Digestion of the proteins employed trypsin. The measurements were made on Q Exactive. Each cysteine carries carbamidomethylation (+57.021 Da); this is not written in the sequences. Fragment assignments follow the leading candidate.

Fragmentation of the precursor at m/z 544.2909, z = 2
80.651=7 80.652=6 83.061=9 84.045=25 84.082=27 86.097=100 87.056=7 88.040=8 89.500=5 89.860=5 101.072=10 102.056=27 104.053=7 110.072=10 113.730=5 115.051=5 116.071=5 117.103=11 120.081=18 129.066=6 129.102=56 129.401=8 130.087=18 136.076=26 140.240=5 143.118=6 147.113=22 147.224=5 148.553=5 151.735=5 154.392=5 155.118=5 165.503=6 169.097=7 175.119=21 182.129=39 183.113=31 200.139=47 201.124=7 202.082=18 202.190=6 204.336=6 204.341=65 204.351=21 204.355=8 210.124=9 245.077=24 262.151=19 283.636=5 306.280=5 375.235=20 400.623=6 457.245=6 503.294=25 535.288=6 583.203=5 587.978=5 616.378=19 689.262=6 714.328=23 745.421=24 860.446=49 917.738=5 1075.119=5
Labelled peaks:
175.12: y1 +R
262.15: y2 +S
375.24: y3 +I
503.29: y4 +Q
616.38: y5 +L
745.42: y6 +E
860.45: y7 +D
210.12: b2-H2O
101.07: a1
200.14: a2
535.29: precursor-H2O++
84.05: imm(E-H2O)
86.10: imm(L/I)
88.04: imm(D)
102.06: imm(E)
Plausible peptides:
- QVDELQISR: high
Elemental formula: C45H78N14O17
Theoretical neutral mass: 1086.5669 Da
Mass error: +0.3 ppm
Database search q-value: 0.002
Observed mass: 1086.567 Da
Residues whose order the peaks leave open: Q1-V2